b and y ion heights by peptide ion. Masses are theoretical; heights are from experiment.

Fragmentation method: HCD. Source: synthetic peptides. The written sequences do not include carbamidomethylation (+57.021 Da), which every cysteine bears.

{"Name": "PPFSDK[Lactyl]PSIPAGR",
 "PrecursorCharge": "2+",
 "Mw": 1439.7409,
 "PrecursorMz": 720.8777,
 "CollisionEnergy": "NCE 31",
 "peakList": [[175.119, 100.00, "y1"], [697.399, 96.34, "y7"], [400.230, 83.01, "y4"], [672.351, 75.44, "y12++"], [1099.574, 70.17, "y10"], [544.240, 43.29, "b5"], [600.346, 41.99, "y6"], [1041.525, 40.45, "b9"], [342.181, 31.93, "b3"], [195.113, 31.18, "b2"], [744.356, 30.74, "b6"], [1246.643, 28.20, "y11"], [1343.695, 23.18, "y12"], [897.515, 22.63, "y8"], [513.314, 16.37, "y5"], [1012.542, 15.42, "y9"], [421.208, 11.63, "b7++"], [605.311, 11.16, "b11++"], [1266.636, 10.80, "b12"], [928.441, 10.33, "b8"], [464.724, 6.84, "b8++"], [232.140, 6.59, "y2"], [1209.615, 4.86, "b11"], [1138.578, 2.59, "b10"]]}

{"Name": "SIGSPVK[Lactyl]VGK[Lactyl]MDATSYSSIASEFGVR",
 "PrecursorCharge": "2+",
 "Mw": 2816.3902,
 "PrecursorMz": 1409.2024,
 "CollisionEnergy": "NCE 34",
 "peakList": [[1977.922, 100.00, "y18"], [1474.717, 98.83, "y14"], [1589.744, 97.17, "y15"], [765.389, 73.10, "y7"], [1720.785, 69.97, "y16"], [1302.632, 65.33, "y12"], [175.119, 59.91, "y1"], [1052.537, 58.54, "y10"], [541.298, 47.29, "b6"], [478.277, 46.88, "y4"], [1403.680, 45.51, "y13"], [694.352, 43.21, "y6"], [1215.600, 32.98, "y11"], [258.145, 30.03, "b3"], [201.123, 27.95, "b2"], [965.505, 23.43, "y9"], [741.414, 21.62, "b7"], [345.177, 16.88, "b4"], [331.209, 16.28, "y3"]]}

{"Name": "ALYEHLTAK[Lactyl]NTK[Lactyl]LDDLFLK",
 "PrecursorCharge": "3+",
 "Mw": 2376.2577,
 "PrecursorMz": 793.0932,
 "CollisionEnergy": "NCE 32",
 "peakList": [[863.487, 100.00, "y7"], [750.403, 71.00, "y6"], [147.113, 66.02, "y1"], [260.197, 51.81, "y2"], [520.349, 46.92, "y4"], [828.425, 42.41, "b7"], [1099.578, 39.70, "b9"], [407.265, 37.89, "y3"], [1314.669, 34.99, "b11"], [899.462, 34.62, "b8"], [185.128, 34.52, "b2"], [1063.603, 34.06, "y8"], [1164.651, 28.27, "y9"], [727.377, 26.10, "b6"], [635.376, 25.07, "y5"], [614.293, 23.29, "b5"], [1278.694, 15.42, "y10"], [1213.621, 9.39, "b10"], [550.293, 7.71, "b9++"], [477.234, 7.07, "b4"], [348.192, 6.18, "b3"], [739.909, 5.98, "y11++"], [607.314, 5.13, "b10++"], [657.838, 4.03, "b11++"], [1097.076, 3.13, "y17++"], [757.896, 2.95, "b12++"], [582.829, 2.31, "y9++"], [204.136, 1.72, "y3++"], [814.438, 1.51, "b13++"], [1514.785, 1.45, "b12"], [951.023, 1.21, "y15++"], [1763.979, 1.12, "y14"], [639.851, 0.71, "y10++"]]}

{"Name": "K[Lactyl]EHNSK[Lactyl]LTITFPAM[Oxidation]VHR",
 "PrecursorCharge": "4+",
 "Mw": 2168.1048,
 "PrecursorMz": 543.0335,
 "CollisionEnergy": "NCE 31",
 "peakList": [[363.689, 100.00, "y6++"], [726.372, 88.72, "y6"], [175.119, 71.04, "y1"], [437.224, 49.58, "y7++"], [868.416, 43.19, "b6"], [722.378, 31.32, "b11++"], [411.246, 25.98, "y3"], [974.488, 25.56, "y8"], [668.300, 22.81, "b5"], [467.225, 22.51, "b3"], [434.712, 21.31, "b6++"], [541.777, 17.36, "b8++"], [873.440, 13.96, "y7"], [558.282, 13.93, "y4"], [312.178, 11.42, "y2"], [537.951, 11.00, "b13+++"], [315.163, 10.85, "y5++"], [629.319, 10.61, "y5"], [487.747, 10.38, "y8++"], [981.500, 10.17, "b7"], [648.843, 9.82, "b10++"], [806.422, 9.09, "b13++"], [491.254, 8.77, "b7++"], [581.268, 7.03, "b4"], [361.521, 5.86, "b8+++"], [330.166, 5.18, "b2"], [568.303, 4.18, "y14+++"], [879.940, 2.86, "b14++"], [1195.632, 2.32, "b9"], [1082.548, 1.49, "b8"], [291.138, 1.45, "b4++"], [920.480, 0.50, "y15++"]]}